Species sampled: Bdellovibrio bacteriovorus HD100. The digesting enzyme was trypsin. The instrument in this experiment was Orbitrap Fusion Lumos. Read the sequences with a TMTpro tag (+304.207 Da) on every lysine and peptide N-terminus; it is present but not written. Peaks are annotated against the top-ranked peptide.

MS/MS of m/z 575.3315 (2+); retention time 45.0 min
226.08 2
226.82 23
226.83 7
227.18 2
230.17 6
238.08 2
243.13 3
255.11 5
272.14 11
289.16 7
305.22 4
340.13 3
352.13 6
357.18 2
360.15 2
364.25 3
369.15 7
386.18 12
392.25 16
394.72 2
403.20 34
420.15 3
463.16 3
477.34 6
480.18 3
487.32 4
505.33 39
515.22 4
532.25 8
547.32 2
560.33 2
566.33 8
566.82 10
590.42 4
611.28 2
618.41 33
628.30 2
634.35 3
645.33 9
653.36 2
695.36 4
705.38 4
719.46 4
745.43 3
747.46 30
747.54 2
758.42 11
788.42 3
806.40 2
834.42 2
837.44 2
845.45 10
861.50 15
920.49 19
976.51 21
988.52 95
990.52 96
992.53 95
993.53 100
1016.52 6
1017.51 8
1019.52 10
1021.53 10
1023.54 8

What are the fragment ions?
289.16  y2
403.20  y3
532.25  y4
645.33  y5
758.42  y6
392.25  b1
505.33  b2
618.41  b3
747.46  b4
861.50  b5
272.14  y2-NH3
386.18  y3-NH3
515.22  y4-NH3
628.30  y5-NH3
487.32  b2-H2O
364.25  a1
477.34  a2
590.42  a3
719.46  a4
566.33  precursor-H2O 2+
566.82  precursor-NH3 2+
305.22  tag ion

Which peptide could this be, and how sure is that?
SLLENNR
Match confidence: firm, 99%

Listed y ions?
y2, y3, y4, y5 and y6.

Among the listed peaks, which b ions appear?
b1, b2, b3, b4 and b5.